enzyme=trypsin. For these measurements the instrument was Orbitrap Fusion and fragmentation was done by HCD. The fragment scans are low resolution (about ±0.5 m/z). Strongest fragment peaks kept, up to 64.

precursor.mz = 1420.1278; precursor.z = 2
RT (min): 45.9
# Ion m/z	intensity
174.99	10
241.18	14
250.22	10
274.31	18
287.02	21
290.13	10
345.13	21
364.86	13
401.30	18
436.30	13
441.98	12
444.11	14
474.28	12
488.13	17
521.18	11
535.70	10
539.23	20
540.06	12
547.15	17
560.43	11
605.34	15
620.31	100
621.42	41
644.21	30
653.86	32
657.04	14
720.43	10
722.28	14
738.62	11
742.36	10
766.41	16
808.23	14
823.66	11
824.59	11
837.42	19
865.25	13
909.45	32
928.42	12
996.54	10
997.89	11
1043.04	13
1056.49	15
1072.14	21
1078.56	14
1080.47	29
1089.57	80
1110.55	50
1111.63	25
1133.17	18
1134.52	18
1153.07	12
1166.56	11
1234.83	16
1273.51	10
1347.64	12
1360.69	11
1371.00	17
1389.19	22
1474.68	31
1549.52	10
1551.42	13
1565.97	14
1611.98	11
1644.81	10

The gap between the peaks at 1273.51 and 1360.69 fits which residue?
The distance between the peaks is 87.18, which fits the residue mass of serine (S), 87.03.

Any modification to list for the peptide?
None.

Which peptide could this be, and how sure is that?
{"SADVTTSPYVDTQNSYGGSTSTPSSSSR": "99%"}

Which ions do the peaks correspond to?
436.30 y4, 620.31 y6, 909.45 y9, 996.54 y10, 1110.55 y12, 1273.51 y13, 1360.69 y14, 1474.68 y15, 1089.57 y21++, 1133.17 y22++, 474.28 b5, 1347.64 b13-H2O, 345.13 a4, 621.42 y6 iso1, 1111.63 y12 iso1